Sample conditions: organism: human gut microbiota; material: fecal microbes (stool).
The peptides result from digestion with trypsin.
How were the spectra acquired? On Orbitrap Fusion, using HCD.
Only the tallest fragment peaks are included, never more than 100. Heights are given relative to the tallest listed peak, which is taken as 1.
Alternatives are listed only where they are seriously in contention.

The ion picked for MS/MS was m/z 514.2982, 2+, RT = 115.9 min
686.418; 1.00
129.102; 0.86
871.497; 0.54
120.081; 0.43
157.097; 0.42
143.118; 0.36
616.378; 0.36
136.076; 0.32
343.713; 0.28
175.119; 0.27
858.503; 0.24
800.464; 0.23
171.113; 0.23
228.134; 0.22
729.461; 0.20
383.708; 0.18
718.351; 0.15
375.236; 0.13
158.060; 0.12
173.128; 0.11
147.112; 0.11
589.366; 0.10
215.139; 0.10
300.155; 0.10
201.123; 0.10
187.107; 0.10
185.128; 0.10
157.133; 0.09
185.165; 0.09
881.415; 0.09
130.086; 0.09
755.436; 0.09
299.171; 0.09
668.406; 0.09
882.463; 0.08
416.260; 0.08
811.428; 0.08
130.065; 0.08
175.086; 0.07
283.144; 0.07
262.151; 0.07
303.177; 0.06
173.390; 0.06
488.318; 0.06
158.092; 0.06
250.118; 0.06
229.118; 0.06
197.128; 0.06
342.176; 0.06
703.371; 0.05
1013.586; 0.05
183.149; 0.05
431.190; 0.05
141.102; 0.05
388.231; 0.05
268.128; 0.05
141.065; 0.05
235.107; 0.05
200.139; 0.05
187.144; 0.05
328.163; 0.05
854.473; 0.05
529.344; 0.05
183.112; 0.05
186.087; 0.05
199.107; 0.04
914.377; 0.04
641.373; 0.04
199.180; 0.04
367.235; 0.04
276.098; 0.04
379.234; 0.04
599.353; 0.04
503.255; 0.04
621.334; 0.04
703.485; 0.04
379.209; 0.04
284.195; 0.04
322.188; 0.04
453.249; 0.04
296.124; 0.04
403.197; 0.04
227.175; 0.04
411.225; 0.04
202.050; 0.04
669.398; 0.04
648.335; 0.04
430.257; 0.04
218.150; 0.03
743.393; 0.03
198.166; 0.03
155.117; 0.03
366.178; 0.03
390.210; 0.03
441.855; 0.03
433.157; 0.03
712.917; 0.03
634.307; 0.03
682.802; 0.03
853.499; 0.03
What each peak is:
129.102: a1
157.097: b1
158.092: y1-17
171.113: int(PT-28)
173.128: int(LS-28)
175.119: y1
183.112: int(LS-18)
186.087: int(AN)
187.144: int(TI-28)
197.128: int(TI-18)
199.107: int(PT)
199.180: int(IL-28)
200.139: a2
201.123: int(LS)
215.139: int(TI)
227.175: int(IL)
228.134: b2
262.151: y2
342.176: b3
343.713: y6^2+
375.236: y3
488.318: y4
589.366: y5
668.406: y6-18
669.398: y6-17
686.418: y6
800.464: y7
854.473: y8-17
871.497: y8
Assignment: (carb)-IANPTILSR
Est. probability: 90%
PTMs: carbamylation on the N-terminus | Chemical formula: C44H78N14O14 | Calculated monoisotopic mass: 1026.5822 Da | Intensity explained: 49% | Bond coverage: 8 of 8 | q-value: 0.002 | Neutral mass: 1026.582 Da